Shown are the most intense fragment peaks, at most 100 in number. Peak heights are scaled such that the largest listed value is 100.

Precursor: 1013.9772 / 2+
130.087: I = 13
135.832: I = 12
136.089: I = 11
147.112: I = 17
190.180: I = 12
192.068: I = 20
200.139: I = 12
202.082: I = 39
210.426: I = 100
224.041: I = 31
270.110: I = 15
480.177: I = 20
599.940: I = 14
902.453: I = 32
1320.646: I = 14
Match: SNYDLNLM(+15.99)ASPGDEMLIK
Estimated confidence: good
Mods: oxidation on M8; Monoisotopic mass: 2025.9387 Da; Mass error: +0.6 ppm; Matched intensity: 42%; Bond coverage: 5 of 17; Organism: Bacillus subtilis; Measured neutral mass: 2025.940 Da; Order taken from the database: S1-N2, Y3-D4, L5-N6, L7-S10, P11-I17
Explained peaks:
mz,ion
147.112,y1
902.453,y8
1320.646,y12
202.082,b2
480.177,b4
130.087,y1-NH3
270.110,int PGD

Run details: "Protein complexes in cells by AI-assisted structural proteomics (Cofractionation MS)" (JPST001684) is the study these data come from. The sample was taken from Bacillus subtilis subsp. subtilis str. 168. The sample: strain: 168. The protease used was trypsin. The data come from Q Exactive.